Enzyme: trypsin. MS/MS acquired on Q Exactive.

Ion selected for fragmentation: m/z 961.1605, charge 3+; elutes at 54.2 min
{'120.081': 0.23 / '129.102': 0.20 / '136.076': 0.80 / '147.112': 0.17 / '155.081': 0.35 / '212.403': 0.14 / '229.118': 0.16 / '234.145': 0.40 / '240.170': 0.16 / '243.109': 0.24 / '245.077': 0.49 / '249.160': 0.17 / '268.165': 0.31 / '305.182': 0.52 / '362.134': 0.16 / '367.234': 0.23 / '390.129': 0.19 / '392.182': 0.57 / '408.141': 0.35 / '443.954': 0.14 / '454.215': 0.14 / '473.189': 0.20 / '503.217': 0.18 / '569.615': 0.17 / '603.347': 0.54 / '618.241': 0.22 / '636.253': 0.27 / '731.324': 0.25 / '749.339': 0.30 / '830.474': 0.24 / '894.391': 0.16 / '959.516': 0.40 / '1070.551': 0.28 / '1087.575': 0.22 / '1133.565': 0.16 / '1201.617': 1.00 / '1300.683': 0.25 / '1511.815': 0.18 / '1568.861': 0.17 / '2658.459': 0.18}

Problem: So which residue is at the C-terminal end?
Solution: The residue is lysine (K).

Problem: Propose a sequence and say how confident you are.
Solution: EDYLDIYVFGVGPLVNQENINALASK - very strong

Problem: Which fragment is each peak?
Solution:
ion	m/z
imm(F)	120.081
y1-H2O	129.102
imm(Y)	136.076
y1	147.112
GP internal	155.081
LD internal	229.118
y2	234.145
NQ internal	243.109
b2	245.077
GPL internal	268.165
y3	305.182
VGPL internal	367.234
b3-H2O	390.129
DYL internal	392.182
b3	408.141
b4-H2O	503.217
y6	603.347
b5-H2O	618.241
b5	636.253
b6-H2O	731.324
b6	749.339
y8	830.474
b7-H2O	894.391
y9	959.516
y10-NH3	1070.551
y10	1087.575
y11	1201.617
y12	1300.683

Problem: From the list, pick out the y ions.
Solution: y1, y2, y3, y6, y8, y9, y10, y11 and y12.

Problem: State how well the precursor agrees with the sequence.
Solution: The calculated m/z comes out at 961.1588, for an error of +1.8 ppm.